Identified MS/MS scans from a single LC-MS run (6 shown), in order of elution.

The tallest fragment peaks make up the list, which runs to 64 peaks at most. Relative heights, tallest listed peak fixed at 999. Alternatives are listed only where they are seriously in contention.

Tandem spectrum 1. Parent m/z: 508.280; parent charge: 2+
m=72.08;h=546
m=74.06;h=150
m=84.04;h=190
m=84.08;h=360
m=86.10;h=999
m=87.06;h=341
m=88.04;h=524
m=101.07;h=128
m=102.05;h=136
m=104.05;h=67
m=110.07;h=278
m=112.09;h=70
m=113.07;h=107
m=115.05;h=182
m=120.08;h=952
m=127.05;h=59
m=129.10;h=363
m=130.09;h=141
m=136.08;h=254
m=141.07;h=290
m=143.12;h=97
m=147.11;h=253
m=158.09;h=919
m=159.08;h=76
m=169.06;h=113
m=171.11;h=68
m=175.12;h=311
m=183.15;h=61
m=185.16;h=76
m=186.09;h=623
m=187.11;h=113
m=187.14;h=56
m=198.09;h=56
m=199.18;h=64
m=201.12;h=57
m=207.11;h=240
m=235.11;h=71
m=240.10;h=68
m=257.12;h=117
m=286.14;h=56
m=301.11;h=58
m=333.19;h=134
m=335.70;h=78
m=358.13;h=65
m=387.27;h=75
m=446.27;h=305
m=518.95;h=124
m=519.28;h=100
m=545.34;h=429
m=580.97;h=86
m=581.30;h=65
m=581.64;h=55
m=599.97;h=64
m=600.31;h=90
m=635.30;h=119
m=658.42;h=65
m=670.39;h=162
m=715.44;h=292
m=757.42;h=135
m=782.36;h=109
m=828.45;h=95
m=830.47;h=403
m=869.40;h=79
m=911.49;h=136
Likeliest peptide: NADGLVIASR 99%
Calculated mass: 1014.5458 Da; Share of listed intensity explained: 52%; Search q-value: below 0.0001; Protein match: tRNA (adenine(58)-N(1))-methyltransferase non-catalytic subunit TRM6 (TRMT6, A0A671U5F9); Taxon: Sparus aurata; Neutral mass: 1014.545 Da
Fragment annotation:
* 72.08 = imm(V)
* 86.10 = imm(L/I)
* 87.06 = a1
* 88.04 = imm(D)
* 112.09 = imm(R-NH3)
* 141.07 = int AS-H2O
* 143.12 = int GL-CO
* 158.09 = a2
* 159.08 = int AS
* 169.06 = b2-NH3
* 171.11 = int GL
* 175.12 = y1
* 186.09 = b2
* 286.14 = int DGL
* 301.11 = b3
* 333.19 = y3
* 358.13 = b4
* 446.27 = y4
* 545.34 = y5
* 658.42 = y6
* 715.44 = y7
* 830.47 = y8

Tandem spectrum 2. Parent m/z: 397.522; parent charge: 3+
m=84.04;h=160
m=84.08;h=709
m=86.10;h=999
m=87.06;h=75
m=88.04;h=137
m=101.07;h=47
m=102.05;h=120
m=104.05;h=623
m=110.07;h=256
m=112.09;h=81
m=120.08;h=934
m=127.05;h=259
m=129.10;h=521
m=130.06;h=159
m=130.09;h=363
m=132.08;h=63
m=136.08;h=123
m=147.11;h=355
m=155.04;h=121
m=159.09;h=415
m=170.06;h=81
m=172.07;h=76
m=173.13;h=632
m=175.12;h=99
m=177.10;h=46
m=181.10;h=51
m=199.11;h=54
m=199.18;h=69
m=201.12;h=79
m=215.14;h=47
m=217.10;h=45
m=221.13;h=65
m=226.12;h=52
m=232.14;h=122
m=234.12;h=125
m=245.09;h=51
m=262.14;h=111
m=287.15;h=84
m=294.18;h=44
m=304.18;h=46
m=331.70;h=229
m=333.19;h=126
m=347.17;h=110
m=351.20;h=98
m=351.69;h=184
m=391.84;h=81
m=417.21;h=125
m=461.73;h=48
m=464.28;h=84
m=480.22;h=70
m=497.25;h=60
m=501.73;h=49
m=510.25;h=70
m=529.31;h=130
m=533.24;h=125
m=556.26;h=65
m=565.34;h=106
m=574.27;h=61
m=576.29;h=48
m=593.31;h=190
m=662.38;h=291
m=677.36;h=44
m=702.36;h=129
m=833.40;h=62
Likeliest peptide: GNWMHRFDK 99%
Calculated mass: 1189.5451 Da; Share of listed intensity explained: 50%; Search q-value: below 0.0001; Protein match: Leukocyte elastase inhibitor (SERPINB1, A0A671VW89); Taxon: Sparus aurata; Neutral mass: 1189.544 Da
Fragment annotation:
* 84.08 = imm(K-NH3)
* 87.06 = imm(N)
* 88.04 = imm(D)
* 104.05 = imm(M)
* 110.07 = imm(H)
* 112.09 = imm(R-NH3)
* 120.08 = imm(F)
* 129.10 = y1-H2O
* 130.09 = y1-NH3
* 147.11 = y1
* 155.04 = b2-NH3
* 159.09 = imm(W)
* 172.07 = b2
* 262.14 = y2
* 351.69 = y5++
* 391.84 = parent-NH3+++
* 417.21 = y6++
* 501.73 = y7-NH3++
* 510.25 = y7++
* 556.26 = int HRFD
* 702.36 = y5
* 833.40 = y6

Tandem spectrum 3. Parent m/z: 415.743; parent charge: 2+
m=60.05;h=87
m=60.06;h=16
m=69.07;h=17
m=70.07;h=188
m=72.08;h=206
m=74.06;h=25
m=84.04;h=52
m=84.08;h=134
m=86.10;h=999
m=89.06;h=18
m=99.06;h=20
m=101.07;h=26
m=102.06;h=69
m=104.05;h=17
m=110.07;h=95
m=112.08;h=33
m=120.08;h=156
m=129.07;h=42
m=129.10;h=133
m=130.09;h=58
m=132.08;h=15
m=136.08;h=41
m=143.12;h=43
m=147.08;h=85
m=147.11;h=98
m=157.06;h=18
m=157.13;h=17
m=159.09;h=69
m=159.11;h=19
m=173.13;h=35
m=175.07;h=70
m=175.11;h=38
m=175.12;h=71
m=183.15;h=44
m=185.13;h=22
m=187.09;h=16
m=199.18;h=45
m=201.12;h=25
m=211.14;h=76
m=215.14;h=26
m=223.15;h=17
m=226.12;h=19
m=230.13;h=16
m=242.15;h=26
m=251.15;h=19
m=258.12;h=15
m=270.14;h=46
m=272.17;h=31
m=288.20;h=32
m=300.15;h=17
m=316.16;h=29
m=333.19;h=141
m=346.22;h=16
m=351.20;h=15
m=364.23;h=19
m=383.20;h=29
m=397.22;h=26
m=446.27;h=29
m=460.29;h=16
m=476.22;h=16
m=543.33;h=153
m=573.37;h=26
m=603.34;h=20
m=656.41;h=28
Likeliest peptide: SSLPLWK 99%
Calculated mass: 829.4698 Da; Share of listed intensity explained: 64%; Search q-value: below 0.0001; Protein match: Inositol polyphosphate-5-phosphatase F (INPP5F, A0A671Y1V9); Taxon: Sparus aurata; Neutral mass: 829.471 Da
Fragment annotation:
* 60.05 = a1
* 70.07 = imm(P)
* 84.08 = imm(K-NH3)
* 86.10 = imm(L/I)
* 129.10 = y1-H2O
* 130.09 = y1-NH3
* 147.08 = a2
* 147.11 = y1
* 157.06 = b2-H2O
* 159.09 = imm(W)
* 173.13 = int SL-CO
* 175.07 = b2
* 183.15 = int LP-CO
* 201.12 = int SL
* 211.14 = int LP
* 270.14 = b3-H2O
* 272.17 = y4++
* 316.16 = y2-NH3
* 333.19 = y2
* 397.22 = int PLW
* 446.27 = y3
* 543.33 = y4
* 656.41 = y5

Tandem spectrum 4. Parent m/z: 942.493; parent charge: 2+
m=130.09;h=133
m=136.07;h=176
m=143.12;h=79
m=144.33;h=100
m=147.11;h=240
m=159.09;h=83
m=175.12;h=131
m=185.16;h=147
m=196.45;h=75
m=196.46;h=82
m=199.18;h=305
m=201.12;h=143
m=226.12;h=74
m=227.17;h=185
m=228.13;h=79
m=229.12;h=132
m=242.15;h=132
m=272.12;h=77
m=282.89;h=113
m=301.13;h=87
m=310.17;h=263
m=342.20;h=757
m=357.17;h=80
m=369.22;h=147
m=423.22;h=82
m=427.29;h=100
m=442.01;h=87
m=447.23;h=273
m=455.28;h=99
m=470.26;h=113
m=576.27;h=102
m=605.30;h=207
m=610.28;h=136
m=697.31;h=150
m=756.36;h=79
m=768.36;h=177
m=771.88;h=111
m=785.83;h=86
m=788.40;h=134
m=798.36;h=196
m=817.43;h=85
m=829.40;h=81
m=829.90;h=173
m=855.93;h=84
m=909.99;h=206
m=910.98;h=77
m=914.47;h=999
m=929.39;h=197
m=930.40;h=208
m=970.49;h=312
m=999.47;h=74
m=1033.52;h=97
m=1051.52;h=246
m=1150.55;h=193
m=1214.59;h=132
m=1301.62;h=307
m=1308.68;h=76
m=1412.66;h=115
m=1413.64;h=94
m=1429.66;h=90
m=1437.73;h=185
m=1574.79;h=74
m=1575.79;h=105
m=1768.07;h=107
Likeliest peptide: LLDLQSYHPQLEHYK 90%
Calculated mass: 1882.9577 Da; Share of listed intensity explained: 64%; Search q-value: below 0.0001; Protein match: Desmoplakin b (LOC115591463, A0A671W225); Taxon: Sparus aurata; Neutral mass: 1882.971 Da
Fragment annotation:
* 130.09 = y1-NH3
* 136.07 = imm(Y)
* 147.11 = y1
* 199.18 = a2
* 201.12 = int LD-CO
* 226.12 = int PQ
* 227.17 = b2
* 229.12 = int LD
* 242.15 = int LQ
* 301.13 = int YH
* 310.17 = y2
* 342.20 = b3
* 357.17 = int DLQ
* 427.29 = a4
* 447.23 = y3
* 455.28 = b4
* 470.26 = int LDLQ
* 576.27 = y4
* 605.30 = int PQLEH
* 768.36 = int PQLEHY
* 771.88 = y12++
* 829.40 = y13++
* 914.47 = y7
* 970.49 = b8
* 1033.52 = y8-H2O
* 1051.52 = y8
* 1214.59 = y9
* 1301.62 = y10
* 1308.68 = b11
* 1412.66 = y11-NH3
* 1437.73 = b12
* 1574.79 = b13
* 1575.79 = b13 isotope

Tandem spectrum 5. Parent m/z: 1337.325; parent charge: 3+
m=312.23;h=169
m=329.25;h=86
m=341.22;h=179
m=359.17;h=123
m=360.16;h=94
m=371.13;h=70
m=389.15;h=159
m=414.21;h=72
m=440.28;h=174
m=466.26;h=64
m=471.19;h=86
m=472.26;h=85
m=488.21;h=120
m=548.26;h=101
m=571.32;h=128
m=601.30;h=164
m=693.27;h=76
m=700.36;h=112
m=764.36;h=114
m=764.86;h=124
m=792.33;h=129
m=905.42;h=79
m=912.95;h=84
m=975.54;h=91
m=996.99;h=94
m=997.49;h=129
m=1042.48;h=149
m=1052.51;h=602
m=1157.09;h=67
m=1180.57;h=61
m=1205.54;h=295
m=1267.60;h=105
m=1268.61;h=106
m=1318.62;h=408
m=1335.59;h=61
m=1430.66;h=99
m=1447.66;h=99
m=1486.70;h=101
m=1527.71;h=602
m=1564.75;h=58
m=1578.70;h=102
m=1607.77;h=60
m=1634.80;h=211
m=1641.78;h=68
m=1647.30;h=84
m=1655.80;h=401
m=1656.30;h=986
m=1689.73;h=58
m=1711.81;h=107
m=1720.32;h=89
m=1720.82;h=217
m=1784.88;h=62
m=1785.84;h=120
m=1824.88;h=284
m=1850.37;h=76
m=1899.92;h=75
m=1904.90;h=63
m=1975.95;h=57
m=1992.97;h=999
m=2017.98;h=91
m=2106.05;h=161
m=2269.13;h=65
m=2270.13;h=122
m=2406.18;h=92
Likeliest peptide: VLVQMEPSESYEVIHYIPAPSLPYSQPGSC[Carbamidomethyl]YTLVR 90%
Calculated mass: 4008.9642 Da; Share of listed intensity explained: 72%; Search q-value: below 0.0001; Protein match: Coatomer subunit gamma (COPG2, A0A671Z1E9); Taxon: Sparus aurata; Neutral mass: 4008.953 Da
Fragment annotation:
* 312.23 = b3
* 341.22 = int LVQ
* 359.17 = int VQM
* 371.13 = int QME-H2O
* 389.15 = int QME
* 414.21 = int IHY
* 440.28 = b4
* 466.26 = int PAPSL
* 472.26 = int LVQM
* 488.21 = int VQME
* 571.32 = b5
* 693.27 = int PSESYE
* 700.36 = b6
* 764.36 = y13++
* 764.86 = y13++ isotope
* 912.95 = y16++
* 996.99 = y18++
* 997.49 = y18++ isotope
* 1052.51 = y9
* 1180.57 = y10
* 1267.60 = y11
* 1268.61 = y11 isotope
* 1430.66 = y12
* 1527.71 = y13
* 1655.80 = y29++
* 1656.30 = y29++ isotope
* 1711.81 = y30-NH3++
* 1720.32 = y30++
* 1720.82 = y30++ isotope
* 1785.84 = y31++
* 1824.88 = y16
* 1904.90 = b16
* 1975.95 = y18-NH3
* 1992.97 = y18
* 2017.98 = b17
* 2106.05 = y19
* 2269.13 = y20
* 2270.13 = y20 isotope
* 2406.18 = y21

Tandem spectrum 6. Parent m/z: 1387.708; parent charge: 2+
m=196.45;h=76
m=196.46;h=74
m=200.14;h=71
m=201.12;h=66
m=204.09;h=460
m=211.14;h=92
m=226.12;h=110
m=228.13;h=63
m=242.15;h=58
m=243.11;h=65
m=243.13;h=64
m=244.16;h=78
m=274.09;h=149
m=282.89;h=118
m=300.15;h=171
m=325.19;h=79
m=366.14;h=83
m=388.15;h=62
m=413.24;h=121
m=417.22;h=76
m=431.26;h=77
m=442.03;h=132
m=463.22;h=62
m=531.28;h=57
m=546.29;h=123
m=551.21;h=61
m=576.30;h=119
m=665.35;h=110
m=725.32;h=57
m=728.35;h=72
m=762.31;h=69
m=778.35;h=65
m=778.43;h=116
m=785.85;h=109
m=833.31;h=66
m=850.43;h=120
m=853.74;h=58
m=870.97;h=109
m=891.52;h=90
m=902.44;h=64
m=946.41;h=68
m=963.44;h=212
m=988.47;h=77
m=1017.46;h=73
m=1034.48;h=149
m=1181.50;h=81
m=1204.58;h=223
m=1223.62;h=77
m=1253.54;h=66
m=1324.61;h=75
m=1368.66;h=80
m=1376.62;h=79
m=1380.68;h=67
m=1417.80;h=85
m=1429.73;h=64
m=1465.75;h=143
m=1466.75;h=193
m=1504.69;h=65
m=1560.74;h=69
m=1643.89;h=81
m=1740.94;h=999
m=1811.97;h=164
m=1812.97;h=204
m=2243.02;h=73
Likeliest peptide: ALDLYSDNAAPPELVEILSEDIMKK 90%
Calculated mass: 2773.4096 Da; Share of listed intensity explained: 40%; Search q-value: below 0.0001; Protein match: Protein disulfide-isomerase A6 (PDIA6, A0A671WDS1); Taxon: Sparus aurata; Neutral mass: 2773.401 Da
Fragment annotation:
* 300.15 = b3
* 388.15 = int SDNA
* 413.24 = b4
* 576.30 = b5
* 665.35 = int PPELVE
* 778.35 = b7
* 850.43 = y7
* 870.97 = y15++
* 946.41 = b9-NH3
* 963.44 = b9
* 1017.46 = b10-NH3
* 1034.48 = b10
* 1417.80 = y12
* 1643.89 = y14
* 1740.94 = y15
* 1811.97 = y16
* 1812.97 = y16 isotope

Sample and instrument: The sample under study is from Sparus aurata. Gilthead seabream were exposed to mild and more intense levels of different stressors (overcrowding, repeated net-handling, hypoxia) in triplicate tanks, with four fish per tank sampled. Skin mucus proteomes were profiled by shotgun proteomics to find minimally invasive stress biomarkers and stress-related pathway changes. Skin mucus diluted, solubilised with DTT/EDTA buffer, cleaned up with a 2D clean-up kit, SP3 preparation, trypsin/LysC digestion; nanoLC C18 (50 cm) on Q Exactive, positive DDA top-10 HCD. Digest: trypsin. These spectra were measured on Q Exactive.